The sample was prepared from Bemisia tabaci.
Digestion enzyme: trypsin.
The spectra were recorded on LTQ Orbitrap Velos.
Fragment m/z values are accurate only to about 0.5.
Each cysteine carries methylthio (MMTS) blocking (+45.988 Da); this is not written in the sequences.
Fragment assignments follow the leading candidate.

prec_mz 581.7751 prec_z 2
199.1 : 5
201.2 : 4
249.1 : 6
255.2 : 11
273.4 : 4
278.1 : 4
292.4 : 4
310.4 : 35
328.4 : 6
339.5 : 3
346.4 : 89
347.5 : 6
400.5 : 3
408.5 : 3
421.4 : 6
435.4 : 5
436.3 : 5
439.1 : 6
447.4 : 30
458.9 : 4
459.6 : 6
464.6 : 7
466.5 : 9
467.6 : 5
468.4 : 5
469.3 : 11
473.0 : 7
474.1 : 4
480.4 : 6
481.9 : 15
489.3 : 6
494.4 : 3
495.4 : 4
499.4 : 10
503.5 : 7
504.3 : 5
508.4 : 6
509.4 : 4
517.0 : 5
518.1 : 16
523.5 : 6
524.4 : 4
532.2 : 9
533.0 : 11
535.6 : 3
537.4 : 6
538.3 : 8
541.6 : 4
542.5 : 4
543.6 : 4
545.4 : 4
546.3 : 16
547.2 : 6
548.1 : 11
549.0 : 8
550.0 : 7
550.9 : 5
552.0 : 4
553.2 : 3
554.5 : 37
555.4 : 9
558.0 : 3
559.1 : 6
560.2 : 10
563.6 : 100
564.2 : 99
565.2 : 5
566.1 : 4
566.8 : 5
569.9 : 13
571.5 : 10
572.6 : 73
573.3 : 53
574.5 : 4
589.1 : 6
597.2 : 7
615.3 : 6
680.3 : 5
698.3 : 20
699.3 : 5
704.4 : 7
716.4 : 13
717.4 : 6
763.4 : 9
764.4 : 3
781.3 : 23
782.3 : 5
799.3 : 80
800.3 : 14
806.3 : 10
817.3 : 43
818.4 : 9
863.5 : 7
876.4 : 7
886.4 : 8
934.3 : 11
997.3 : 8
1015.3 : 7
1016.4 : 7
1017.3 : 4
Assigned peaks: 249.1 (y2 +TE) | 346.4 (y3 +P) | 447.4 (y4 +T) | 548.1 (y5 +T) | 806.3 (y7 +EE) | 934.3 (y8 +K) | 615.3 (b5) | 716.4 (b6 +T) | 817.3 (b7 +T) | 469.3 (b4-NH3) | 597.2 (b5-H2O) | 698.3 (b6-H2O) | 799.3 (b7-H2O) | 997.3 (b9-H2O) | 201.2 (a2) | 572.6 (p-H2O++) | 717.4 (b6 isotope) | 800.3 (b7-H2O isotope) | 818.4 (b7 isotope)
Best hit: EVKEETTPTE [99%]
Modifications: none | Elemental formula: C48H79N11O22 | Precursor error: -3.8 ppm | Share of listed intensity explained: 36% | Backbone bonds with an ion: 6 of 9 | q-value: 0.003 | From protein: Thioredoxin-like fold domain-containing protein (BEMITA_LOCUS5156, A0A9P0A7T7) | Protein positions: 15-24 | Protein's organism: Bemisia tabaci | Measured neutral mass: 1161.536 Da | Cleavage: one end was not made by the enzyme | Residues the ladder does not order: E1-V2, T9-E10